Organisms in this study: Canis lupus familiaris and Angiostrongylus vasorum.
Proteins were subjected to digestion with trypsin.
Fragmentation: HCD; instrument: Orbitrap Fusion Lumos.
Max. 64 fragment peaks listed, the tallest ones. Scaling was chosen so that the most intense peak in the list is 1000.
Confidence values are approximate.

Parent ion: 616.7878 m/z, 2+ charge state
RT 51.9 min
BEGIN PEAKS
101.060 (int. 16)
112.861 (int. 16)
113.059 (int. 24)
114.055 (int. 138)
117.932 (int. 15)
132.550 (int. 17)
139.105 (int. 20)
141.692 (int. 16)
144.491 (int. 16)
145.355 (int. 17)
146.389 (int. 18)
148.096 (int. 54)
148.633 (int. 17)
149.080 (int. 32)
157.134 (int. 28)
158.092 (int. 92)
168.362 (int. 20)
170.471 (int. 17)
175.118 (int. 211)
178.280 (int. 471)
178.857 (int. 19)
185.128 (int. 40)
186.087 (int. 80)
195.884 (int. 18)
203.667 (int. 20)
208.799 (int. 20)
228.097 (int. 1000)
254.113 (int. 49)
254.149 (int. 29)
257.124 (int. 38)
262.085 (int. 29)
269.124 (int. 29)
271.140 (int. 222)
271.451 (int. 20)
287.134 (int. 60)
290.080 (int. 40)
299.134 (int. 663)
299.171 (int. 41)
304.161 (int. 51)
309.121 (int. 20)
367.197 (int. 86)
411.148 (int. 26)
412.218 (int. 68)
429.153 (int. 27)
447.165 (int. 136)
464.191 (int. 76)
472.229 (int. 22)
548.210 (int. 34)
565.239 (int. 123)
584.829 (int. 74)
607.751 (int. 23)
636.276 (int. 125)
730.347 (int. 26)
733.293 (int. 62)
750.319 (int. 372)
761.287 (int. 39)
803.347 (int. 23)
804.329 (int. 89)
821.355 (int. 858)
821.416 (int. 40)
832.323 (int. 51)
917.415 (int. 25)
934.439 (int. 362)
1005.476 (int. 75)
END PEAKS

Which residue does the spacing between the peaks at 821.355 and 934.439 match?
gap=113.084; residue=leucine or isoleucine (L/I); residue mass=113.084

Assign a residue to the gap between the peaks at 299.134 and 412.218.
For a gap of 113.084, the match is leucine or isoleucine (L/I), with residue mass 113.084.

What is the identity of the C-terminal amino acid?
Arginine (R)

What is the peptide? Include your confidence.
[Acetyl]-ANALANATC[Carbamidomethyl]ER [high, 99%]

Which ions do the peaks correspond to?
175.118  y1
304.161  y2
464.191  y3
565.239  y4
636.276  y5
750.319  y6
821.355  y7
934.439  y8
1005.476  y9
114.055  b1
228.097  b2
299.134  b3
412.218  b4
158.092  y1-NH3
287.134  y2-NH3
447.165  y3-NH3
548.210  y4-NH3
733.293  y6-NH3
803.347  y7-H2O
804.329  y7-NH3
917.415  y8-NH3
271.140  a3
157.134  int(AL-CO)
185.128  int(AL)
186.087  int(NA)
257.124  int(ANA)
262.085  int(TC[Carbamidomethyl])
290.080  int(C[Carbamidomethyl]E)
299.171  int(NAL)